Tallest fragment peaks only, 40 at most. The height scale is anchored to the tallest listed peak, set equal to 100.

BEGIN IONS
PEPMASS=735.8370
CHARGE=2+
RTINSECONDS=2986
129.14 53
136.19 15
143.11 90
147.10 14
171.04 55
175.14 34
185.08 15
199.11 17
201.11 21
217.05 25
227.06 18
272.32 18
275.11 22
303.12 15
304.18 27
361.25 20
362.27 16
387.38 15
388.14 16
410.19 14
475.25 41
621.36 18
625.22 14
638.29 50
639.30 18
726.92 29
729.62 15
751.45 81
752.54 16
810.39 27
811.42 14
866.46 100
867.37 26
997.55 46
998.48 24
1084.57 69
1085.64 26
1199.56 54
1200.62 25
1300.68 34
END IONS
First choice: GLTDSMDLYNWR
Est. probability: 99%
Could also be: nothing close
Chemical formula: C64H95N17O21S
Theoretical neutral mass: 1469.6609 Da
Error: -1.0 ppm
Bond coverage: 10 of 11
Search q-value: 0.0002
Species: Ruminiclostridium cellulolyticum
Measured neutral mass: 1469.659 Da
Order not fixed by the main ion series: G1-L2
Peak assignments: 866.46 y6, 143.11 a2, 751.45 y5, 1084.57 y8, 171.04 b2, 1199.56 y9, 638.29 y4, 997.55 y7, 475.25 y3, 1300.68 y10, 175.14 y1, 726.92 precursor-H2O++, 1085.64 y8 13C, 867.37 y6 13C, 1200.62 y9 13C, 998.48 y7 13C, 361.25 y2, 272.32 b3, 621.36 y4-NH3, 639.30 y4 13C, 752.54 y5 13C, 136.19 imm. Y, 387.38 b4

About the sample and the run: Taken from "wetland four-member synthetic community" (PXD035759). A four-species synthetic wetland community (cellulolytic fermenter, sulfate reducer, hydrogenotrophic and acetoclastic methanogens) was grown on cellulose for 7 days, with or without daily sulfate addition, to study cross-feeding and the response to sulfate intrusion. Sample details: organism: Ruminiclostridium cellulolyticum + Desulfovibrio vulgaris + Methanospirillum hungatei + Methanosaeta concilii; strain: H10 + Hildenborough + JF-1 + GP6; material: cells (quad-culture cell pellet); medium: modified VM medium with 10 g/L cellulose. Enzyme used for proteolysis: trypsin. The peptide ions were fragmented by HCD; the mass spectrometer was LTQ Orbitrap Elite. Low-resolution MS/MS; allow 0.5 m/z on fragment masses.